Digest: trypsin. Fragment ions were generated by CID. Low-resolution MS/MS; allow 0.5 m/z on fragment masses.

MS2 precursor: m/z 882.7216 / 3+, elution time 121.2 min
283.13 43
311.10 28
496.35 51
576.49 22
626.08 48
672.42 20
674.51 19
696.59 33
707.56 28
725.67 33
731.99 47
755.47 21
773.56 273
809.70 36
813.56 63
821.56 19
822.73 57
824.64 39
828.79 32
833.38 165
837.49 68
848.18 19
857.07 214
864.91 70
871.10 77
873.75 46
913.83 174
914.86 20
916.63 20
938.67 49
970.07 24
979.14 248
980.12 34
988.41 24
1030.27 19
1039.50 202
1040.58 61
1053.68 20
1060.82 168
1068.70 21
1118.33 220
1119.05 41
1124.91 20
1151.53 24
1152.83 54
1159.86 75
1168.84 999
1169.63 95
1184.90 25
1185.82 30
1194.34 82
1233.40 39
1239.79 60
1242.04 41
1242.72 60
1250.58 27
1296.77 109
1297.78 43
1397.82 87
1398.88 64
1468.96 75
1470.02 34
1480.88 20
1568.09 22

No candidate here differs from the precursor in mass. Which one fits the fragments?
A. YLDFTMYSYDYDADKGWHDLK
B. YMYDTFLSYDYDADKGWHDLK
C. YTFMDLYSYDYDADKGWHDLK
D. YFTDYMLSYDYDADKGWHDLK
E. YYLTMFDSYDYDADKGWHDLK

Which one? D, YFTDYMLSYDYDADKGWHDLK.

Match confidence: 0.99
Assigned peaks: a2 at 283.13 | b2 at 311.10 | y6 at 755.47 | y19-H2O+++ at 773.56 | y13++ at 813.56 | y14++ at 857.07 | y15++ at 913.83 | y16++ at 979.14 | y17++ at 1060.82 | y18++ at 1118.33 | y19++ at 1168.84 | b19++ at 1194.34 | b20++ at 1250.58